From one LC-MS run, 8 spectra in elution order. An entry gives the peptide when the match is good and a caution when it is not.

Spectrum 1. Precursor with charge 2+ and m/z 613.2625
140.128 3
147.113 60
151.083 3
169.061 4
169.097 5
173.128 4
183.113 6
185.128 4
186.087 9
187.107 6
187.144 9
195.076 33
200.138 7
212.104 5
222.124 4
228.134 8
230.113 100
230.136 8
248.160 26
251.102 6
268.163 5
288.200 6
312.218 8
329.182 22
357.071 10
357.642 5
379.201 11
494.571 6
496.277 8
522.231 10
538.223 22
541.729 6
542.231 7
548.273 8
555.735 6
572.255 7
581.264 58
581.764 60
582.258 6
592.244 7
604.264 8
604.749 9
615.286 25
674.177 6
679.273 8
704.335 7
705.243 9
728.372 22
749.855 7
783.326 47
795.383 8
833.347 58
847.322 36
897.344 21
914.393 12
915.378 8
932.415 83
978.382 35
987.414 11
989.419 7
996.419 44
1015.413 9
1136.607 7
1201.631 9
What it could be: {"TQVSM[+15.9949]FDMTK with a sodium ion in place of a proton (+21.982 Da); the site is not settled": "65%", "TQVSMFDM[+15.9949]TK plus a sodium ion in place of a proton (+21.982 Da), site not determined": "25%"}
The peaks do not settle the modification site.
Fragment annotation (best match):
147.113	y1
212.104	b2-H2O
230.113	b2
248.160	y2
329.182	b3
379.201	y3
581.264	parent-CH4SO 2+
581.764	parent-CH4SO 2+ isotope
604.264	parent-H2O 2+
604.749	parent-NH3 2+
783.326	b7-CH4SO
833.347	y7-CH4SO
847.322	b7
897.344	y7
932.415	y8-CH4SO
996.419	y8
1015.413	b9-CH4SO

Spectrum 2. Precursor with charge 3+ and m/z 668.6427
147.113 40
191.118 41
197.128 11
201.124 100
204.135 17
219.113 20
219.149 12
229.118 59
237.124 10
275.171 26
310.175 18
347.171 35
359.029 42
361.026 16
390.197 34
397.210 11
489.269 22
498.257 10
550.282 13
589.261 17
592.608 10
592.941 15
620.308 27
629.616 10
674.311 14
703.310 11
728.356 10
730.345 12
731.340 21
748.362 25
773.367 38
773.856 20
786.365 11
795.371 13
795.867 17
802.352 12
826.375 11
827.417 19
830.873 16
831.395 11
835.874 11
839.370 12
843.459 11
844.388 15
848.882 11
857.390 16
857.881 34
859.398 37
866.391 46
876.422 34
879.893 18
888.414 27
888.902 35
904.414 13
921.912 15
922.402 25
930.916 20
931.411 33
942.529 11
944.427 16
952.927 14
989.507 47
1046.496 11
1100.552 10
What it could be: {"VEADLNGTPIEVETTSYK, carrying a calcium ion in place of two protons (+37.947 Da) at an undetermined site": "90%"}
Fragment annotation:
147.113	y1
201.124	a2
229.118	b2
310.175	y2
397.210	y3
498.257	y4
592.608	y16 3+
592.941	y16 3+ isotope
786.365	y14-H2O 2+
795.371	y14 2+
795.867	y14 2+ isotope
827.417	y7
879.893	y16-NH3 2+
888.414	y16 2+
952.927	y17 2+

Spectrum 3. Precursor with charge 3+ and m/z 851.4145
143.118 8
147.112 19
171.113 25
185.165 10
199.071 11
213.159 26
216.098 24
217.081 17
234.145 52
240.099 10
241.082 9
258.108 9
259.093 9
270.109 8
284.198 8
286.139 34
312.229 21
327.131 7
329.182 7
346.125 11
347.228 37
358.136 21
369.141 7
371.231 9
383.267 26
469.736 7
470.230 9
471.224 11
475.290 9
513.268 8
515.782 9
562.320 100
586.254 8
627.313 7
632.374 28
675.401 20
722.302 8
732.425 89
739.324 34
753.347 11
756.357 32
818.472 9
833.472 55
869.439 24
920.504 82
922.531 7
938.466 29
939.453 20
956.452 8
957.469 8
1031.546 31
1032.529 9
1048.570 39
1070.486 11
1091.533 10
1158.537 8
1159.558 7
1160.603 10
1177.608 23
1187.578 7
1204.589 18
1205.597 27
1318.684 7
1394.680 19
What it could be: {"VADLNNEISMASEEQSTGISQISK at M+1": "99%"}
Matched intensity: 73% | Bonds covered: 19 of 23
Fragment annotation:
143.118	a2
147.112	y1
171.113	b2
199.071	internal-SE-H2O
216.098	internal-QS
217.081	internal-SE
234.145	y2
240.099	internal-EQ-H2O
241.082	internal-EE-H2O
258.108	internal-EQ
259.093	internal-EE
286.139	b3
329.182	internal-ISQ
346.125	internal-SEE
347.228	y3
358.136	internal-NNE
475.290	y4
513.268	b5
515.782	y10-H2O 2+
562.320	y5
627.313	b6
675.401	y6
732.425	y7
739.324	b7-NH3
756.357	b7
833.472	y8
869.439	b8
920.504	y9
938.466	b9-H2O
939.453	b9-NH3
956.452	b9
1031.546	y10-NH3
1048.570	y10
1070.486	b10-NH3
1158.537	b11
1177.608	y11

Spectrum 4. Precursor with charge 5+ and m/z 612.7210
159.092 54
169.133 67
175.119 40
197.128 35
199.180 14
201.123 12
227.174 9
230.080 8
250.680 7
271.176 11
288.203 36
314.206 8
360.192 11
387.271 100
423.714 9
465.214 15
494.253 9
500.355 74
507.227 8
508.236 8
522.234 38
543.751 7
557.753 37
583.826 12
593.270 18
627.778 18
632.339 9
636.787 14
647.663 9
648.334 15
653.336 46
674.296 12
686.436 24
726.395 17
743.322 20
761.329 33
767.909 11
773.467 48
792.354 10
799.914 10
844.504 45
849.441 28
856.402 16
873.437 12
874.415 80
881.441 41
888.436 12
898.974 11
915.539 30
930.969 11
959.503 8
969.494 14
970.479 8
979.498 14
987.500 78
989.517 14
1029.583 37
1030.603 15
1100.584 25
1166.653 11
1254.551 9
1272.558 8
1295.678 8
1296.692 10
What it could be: {"VKDDSESLLLPVYM[+15.9949]GVEHNAASWLVLR at M+2": "99%"}
Matched intensity: 82% | Bonds covered: 20 of 26
Fragment annotation:
159.092	Imm-W
169.133	internal-PV-CO
175.119	y1
197.128	internal-PV
199.180	internal-LL-CO
201.123	internal-SL
227.174	internal-LL
250.680	y4 2+
271.176	y2-NH3
288.203	y2
314.206	internal-SLL
360.192	internal-PVY
387.271	y3
494.253	b9 2+
500.355	y4
507.227	internal-PVYM[+15.9949]
583.826	y10 2+
653.336	y17 3+
674.296	b6
686.436	y5
726.395	y13 2+
743.322	b7-H2O
761.329	b7
767.909	y14-CH4SO 2+
773.467	y6
799.914	y14 2+
844.504	y7
849.441	y15-CH4SO 2+
856.402	b8-H2O
873.437	b16-NH3 2+
874.415	b8
881.441	y15 2+
898.974	y16-CH4SO 2+
915.539	y8
930.969	y16 2+
959.503	a9
969.494	b9-H2O
970.479	b9-NH3
979.498	y17 2+
987.500	b9
1029.583	y9
1100.584	b10
1166.653	y10
1295.678	y11
1296.692	b12

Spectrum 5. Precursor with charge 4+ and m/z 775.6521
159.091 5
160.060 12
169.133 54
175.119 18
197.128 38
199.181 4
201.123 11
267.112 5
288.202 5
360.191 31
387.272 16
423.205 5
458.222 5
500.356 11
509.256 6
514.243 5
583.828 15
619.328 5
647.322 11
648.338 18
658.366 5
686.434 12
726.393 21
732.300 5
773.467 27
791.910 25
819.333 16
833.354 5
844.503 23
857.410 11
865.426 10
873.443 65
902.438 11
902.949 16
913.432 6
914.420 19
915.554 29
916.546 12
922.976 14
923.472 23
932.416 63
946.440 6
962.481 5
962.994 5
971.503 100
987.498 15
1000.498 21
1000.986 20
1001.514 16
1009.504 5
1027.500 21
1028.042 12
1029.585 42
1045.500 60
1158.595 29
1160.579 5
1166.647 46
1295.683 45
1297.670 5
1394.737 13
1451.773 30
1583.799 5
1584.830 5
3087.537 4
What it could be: {"VK[+58.0055]DDSESLLLPVYMGVEHNAASWLVLR": "55%"}
Fragment annotation:
159.091	Imm-W
169.133	internal-PV-CO
175.119	y1
197.128	internal-PV
201.123	internal-SL
288.202	y2
360.191	internal-PVY
387.272	y3
500.356	y4
514.243	b9-H2O 2+
583.828	y10 2+
619.328	b11-H2O 2+
647.322	internal-PVYMGV
648.338	y11 2+
686.434	y5
726.393	y13 2+
732.300	b6
773.467	y6
791.910	y14 2+
819.333	b7
844.503	y7
873.443	y15 2+
902.949	b16 2+
914.420	b8-H2O
915.554	y8
922.976	y16 2+
923.472	y16 2+ isotope
932.416	b8
962.994	y17-NH3 2+
971.503	y17 2+
1027.500	b9-H2O
1028.042	y18 2+
1029.585	y9
1045.500	b9
1158.595	b10
1166.647	y10
1295.683	y11
1394.737	y12
1451.773	y13

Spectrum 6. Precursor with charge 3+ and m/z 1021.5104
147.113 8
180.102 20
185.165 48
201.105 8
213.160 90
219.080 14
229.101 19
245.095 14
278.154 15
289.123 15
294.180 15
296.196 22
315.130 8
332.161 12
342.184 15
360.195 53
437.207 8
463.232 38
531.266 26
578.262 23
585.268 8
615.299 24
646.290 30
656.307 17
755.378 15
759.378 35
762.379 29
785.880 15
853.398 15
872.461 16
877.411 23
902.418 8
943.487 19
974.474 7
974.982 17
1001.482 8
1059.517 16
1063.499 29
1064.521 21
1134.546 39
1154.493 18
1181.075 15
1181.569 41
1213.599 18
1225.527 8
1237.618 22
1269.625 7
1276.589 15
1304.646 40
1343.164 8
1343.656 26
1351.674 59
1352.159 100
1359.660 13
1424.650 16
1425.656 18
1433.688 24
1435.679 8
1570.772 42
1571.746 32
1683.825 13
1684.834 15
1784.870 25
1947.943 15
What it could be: {"VLM[+15.9949]PMINEAVYTLHEGIASVDAIDNAMK at M+1": "98%"}
Matched intensity: 63% | Bonds covered: 19 of 27
Fragment annotation:
147.113	y1
185.165	a2
201.105	internal-PM-CO
213.160	b2
229.101	internal-PM
245.095	internal-M[+15.9949]P
278.154	y2
296.196	b3-CH4SO
315.130	internal-NEA
332.161	y3-NH3
342.184	b3-H2O
360.195	b3
463.232	y4
578.262	y5
585.268	internal-PMINE
656.307	internal-PMINEA
762.379	y7
785.880	y15 2+
877.411	y8
974.474	y18 2+
974.982	y18 2+ isotope
1059.517	y20 2+
1063.499	y10
1134.546	y11
1181.075	y22 2+
1181.569	y22 2+ isotope
1237.618	y23 2+
1304.646	y13
1343.164	y25-NH3 2+
1343.656	y25-NH3 2+ isotope
1351.674	y25 2+
1433.688	y14
1570.772	y15
1683.825	y16
1684.834	y16 isotope
1784.870	y17
1947.943	y18

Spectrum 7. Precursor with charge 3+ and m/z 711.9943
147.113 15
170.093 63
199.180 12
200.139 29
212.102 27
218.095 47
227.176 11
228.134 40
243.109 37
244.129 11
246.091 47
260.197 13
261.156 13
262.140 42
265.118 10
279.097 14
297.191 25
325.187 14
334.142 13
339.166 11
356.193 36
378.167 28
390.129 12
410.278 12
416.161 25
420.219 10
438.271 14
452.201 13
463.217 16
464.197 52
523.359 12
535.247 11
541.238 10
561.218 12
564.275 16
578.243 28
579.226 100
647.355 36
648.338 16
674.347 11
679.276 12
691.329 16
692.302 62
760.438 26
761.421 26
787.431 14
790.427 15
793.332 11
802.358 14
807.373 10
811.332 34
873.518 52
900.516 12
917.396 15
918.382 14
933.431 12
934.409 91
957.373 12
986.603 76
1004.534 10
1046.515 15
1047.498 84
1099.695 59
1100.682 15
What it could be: {"NMSTYVDYIINQIDSDN[+0.9840]K": "65%", "NMSTYVDYIIN[+0.9840]QIDSDNK": "25%"}
The peaks do not settle the modification site.
Fragment annotation (best match):
147.113	y1
199.180	internal-II-CO
200.139	internal-IN-CO
218.095	a2
227.176	internal-II
228.134	internal-IN
243.109	internal-NQ
244.129	y2-H2O
246.091	b2
262.140	y2
265.118	internal-TY
279.097	internal-DY
356.193	internal-INQ
378.167	internal-YVD
416.161	b4-H2O
464.197	y4
561.218	y5-H2O
579.226	y5
679.276	b6-NH3
692.302	y6
793.332	b7-H2O
802.358	y7-H2O
811.332	b7
917.396	y8-NH3
934.409	y8
957.373	b8-NH3
1047.498	y9

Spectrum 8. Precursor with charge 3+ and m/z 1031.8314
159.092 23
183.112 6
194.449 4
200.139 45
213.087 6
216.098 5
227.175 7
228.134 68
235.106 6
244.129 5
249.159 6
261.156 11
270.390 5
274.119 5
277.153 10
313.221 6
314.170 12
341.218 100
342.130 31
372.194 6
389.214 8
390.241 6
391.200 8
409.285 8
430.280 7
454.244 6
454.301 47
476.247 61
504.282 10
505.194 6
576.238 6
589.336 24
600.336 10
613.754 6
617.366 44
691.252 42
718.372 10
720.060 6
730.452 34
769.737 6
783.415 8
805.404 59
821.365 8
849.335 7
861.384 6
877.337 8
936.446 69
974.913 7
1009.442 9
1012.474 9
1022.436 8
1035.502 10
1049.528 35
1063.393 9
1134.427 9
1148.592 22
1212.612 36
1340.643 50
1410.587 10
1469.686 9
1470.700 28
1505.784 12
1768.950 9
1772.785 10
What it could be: {"NILIYLPDEYADW[+15.9949]EGAYLMSELSQNK at M+2": "95%"}
Matched intensity: 71% | Bonds covered: 15 of 25
Fragment annotation:
159.092	Imm-W
200.139	a2
213.087	internal-PD
216.098	internal-SQ
227.175	internal-IL
228.134	b2
235.106	internal-YA
244.129	y2-NH3
249.159	internal-IY-CO
261.156	y2
277.153	internal-IY
313.221	a3
341.218	b3
342.130	internal-PDE
389.214	y3
390.241	internal-LIY
454.301	b4
476.247	y4
505.194	internal-PDEY
589.336	y5
600.336	b5-NH3
617.366	b5
718.372	y6
730.452	b6
805.404	y7
936.446	y8
1049.528	y9
1340.643	y12
1469.686	y13
1470.700	y13 isotope

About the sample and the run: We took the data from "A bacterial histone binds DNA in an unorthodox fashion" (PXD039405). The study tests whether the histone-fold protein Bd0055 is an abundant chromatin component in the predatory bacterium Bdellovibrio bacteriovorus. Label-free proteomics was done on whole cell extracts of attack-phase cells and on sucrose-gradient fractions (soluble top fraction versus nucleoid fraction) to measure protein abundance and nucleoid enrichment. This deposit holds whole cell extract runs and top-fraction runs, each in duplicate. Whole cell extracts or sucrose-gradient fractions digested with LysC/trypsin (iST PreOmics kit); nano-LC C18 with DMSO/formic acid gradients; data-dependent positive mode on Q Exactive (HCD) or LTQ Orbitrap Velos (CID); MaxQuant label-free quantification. enzyme=trypsin. Fragmentation: HCD.